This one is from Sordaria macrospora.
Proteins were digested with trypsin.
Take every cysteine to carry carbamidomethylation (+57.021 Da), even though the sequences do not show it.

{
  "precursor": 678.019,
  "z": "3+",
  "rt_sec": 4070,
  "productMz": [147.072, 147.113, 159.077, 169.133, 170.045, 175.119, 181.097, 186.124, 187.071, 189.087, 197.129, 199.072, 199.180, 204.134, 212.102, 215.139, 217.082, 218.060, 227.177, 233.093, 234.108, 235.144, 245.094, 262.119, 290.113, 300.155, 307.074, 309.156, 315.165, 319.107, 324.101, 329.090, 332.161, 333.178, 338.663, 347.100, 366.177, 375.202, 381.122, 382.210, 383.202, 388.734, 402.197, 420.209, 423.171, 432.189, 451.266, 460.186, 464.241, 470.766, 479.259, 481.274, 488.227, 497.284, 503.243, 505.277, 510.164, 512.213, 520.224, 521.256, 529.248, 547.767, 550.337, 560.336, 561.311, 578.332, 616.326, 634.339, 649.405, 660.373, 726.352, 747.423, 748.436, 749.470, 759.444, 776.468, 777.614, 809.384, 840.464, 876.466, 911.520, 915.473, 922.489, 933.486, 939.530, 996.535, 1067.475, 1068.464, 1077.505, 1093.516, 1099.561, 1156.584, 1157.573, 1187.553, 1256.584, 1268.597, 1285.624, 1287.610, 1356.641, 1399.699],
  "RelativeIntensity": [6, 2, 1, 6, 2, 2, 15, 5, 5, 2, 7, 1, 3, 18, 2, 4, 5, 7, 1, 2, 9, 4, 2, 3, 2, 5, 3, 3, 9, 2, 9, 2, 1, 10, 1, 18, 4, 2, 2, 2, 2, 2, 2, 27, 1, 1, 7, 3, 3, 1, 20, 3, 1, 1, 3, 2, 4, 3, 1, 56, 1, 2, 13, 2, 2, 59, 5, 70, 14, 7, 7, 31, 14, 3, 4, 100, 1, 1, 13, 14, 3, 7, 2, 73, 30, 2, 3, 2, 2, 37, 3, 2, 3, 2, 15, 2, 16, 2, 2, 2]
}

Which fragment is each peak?
147.11 is y1 +K, 204.13 is y2 +G, 333.18 is y3 +E, 420.21 is y4 +S, 521.26 is y5 +T, 634.34 is y6 +L, 747.42 is y7 +I, 876.47 is y8 +E, 933.49 is y9 +G, 1093.52 is y10 +C, 1256.58 is y11 +Y, 197.13 is b2 +VP, 578.33 is b6, 776.47 is b8 +VV, 939.53 is b9 +Y, 1099.56 is b10 +C, 1156.58 is b11 +G, 1285.62 is b12 +E, 186.12 is y2-H2O, 315.17 is y3-H2O, 402.20 is y4-H2O, 503.24 is y5-H2O, 616.33 is y6-H2O, 915.47 is y9-H2O, 660.37 is b7-NH3, 759.44 is b8-NH3, 1268.60 is b12-NH3, 169.13 is a2, 550.34 is a6, 159.08 is internal GE-CO, 187.07 is internal GE, 189.09 is internal TS, 199.07 is internal SE-H2O, 199.18 is internal IL-CO, 212.10 is internal PN, 215.14 is internal LT, 217.08 is internal SE, 218.06 is internal CG, 227.18 is internal IL, 300.16 is internal GEI, 309.16 is internal PPN, 324.10 is internal YC, 329.09 is internal CGE-H2O, 347.10 is internal CGE, 366.18 is internal PPNG, 381.12 is internal YCG, 382.21 is internal PNGL, 423.17 is internal VYC, 460.19 is internal CGEI, 479.26 is internal PPNGL, 481.27 is internal PNGLV, 510.16 is internal YCGE

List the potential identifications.
1) VPPNGLVVYCGEILTSEGK - 0.99